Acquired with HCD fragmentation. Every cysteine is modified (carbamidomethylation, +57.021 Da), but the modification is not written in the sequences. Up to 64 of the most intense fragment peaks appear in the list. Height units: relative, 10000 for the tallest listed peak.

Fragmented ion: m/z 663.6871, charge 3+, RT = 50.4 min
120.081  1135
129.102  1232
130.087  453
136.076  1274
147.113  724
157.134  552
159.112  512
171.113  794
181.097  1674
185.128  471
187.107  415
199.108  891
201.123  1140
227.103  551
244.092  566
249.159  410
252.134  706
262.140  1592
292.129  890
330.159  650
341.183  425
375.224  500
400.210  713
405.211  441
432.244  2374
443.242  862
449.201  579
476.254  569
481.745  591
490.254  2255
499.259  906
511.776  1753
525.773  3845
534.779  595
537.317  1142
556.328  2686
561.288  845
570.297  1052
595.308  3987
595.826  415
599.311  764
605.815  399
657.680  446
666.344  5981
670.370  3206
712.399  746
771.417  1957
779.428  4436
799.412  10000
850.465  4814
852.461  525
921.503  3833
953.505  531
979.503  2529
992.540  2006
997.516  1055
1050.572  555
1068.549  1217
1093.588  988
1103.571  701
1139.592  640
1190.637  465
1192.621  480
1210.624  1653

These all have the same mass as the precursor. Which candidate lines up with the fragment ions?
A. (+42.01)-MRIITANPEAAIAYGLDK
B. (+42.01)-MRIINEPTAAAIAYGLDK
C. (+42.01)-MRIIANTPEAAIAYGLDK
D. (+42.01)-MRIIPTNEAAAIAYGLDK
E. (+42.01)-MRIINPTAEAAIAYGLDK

B = (+42.01)-MRIINEPTAAAIAYGLDK.

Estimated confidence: very strong
Assigned peaks: 799.412 is b6+; 666.344 is y6+; 850.465 is y8+; 779.428 is y7+; 595.308 is y5+; 525.773 is b9-H2O++; 921.503 is y9+; 670.370 is b5+; 556.328 is b4+; 979.503 is b8-H2O+; 432.244 is y4+; 490.254 is b8-H2O++; 992.540 is y10+; 771.417 is a6+; 181.097 is int(PT-H2O); 1210.624 is b11+; 262.140 is y2+; 136.076 is Imm-Y; 129.102 is y1-H2O+; 1068.549 is b9+; 997.516 is b8+; 570.297 is b10++; 1093.588 is y11+; 499.259 is b8++; 199.108 is int(PT); 292.129 is int(AYG); 443.242 is b3+; 561.288 is b10-H2O++; 171.113 is int(GL); 147.113 is y1+; 400.210 is b6++; 330.159 is b2+; 1139.592 is b10+; 534.779 is b9++; 449.201 is int(YGLD); 244.092 is int(NE); 157.134 is int(AI-CO); 227.103 is int(EP); 375.224 is y3+; 1192.621 is b11-H2O+; 185.128 is int(AI); 1190.637 is y12+; 130.087 is y1-NH3+; 657.680 is precursor-H2O+++; 405.211 is int(IAYG); 341.183 is int(PTAA); 595.826 is y12++; 605.815 is b11++